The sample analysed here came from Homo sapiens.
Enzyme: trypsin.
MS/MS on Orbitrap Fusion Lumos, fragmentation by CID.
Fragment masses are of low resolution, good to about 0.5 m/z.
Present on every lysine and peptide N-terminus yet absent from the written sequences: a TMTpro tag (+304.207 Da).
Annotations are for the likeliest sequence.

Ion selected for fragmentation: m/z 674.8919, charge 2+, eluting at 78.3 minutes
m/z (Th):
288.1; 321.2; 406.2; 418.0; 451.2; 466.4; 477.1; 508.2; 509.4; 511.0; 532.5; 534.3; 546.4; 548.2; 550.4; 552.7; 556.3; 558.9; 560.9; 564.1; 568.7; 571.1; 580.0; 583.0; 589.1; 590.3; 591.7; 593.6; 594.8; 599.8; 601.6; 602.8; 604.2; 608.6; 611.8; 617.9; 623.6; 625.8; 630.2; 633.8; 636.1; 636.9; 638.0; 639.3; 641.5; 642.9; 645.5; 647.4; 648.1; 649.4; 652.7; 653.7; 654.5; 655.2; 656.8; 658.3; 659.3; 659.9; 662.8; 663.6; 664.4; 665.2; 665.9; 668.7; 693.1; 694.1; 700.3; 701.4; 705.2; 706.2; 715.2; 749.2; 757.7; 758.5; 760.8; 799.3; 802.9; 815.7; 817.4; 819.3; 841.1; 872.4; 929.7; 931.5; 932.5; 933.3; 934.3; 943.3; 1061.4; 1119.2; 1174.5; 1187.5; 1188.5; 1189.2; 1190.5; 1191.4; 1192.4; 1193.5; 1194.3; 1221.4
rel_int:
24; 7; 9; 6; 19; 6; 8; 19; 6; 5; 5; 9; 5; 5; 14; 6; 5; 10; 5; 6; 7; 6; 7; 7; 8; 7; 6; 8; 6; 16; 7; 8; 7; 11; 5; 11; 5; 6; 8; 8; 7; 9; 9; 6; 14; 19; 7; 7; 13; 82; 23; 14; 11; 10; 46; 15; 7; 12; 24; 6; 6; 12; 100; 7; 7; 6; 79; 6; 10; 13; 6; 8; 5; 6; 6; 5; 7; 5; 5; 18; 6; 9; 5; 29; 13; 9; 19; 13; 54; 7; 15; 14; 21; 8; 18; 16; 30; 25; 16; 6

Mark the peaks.
y2 +LR	288.1
y6	700.3
y8 +GD	872.4
y9 +A	943.3
b1 +T	406.2
b3 +AG	534.3
b4 +D	649.4
b5 +G	706.2
b6 +L	819.3
b8 +IE	1061.4
b9 +L	1174.5
parent-H2O++	665.9
y6 iso1	701.4

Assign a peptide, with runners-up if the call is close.
TAGDGLIELR (0.99)

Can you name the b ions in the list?
b1, b3, b4, b5, b6, b8 and b9.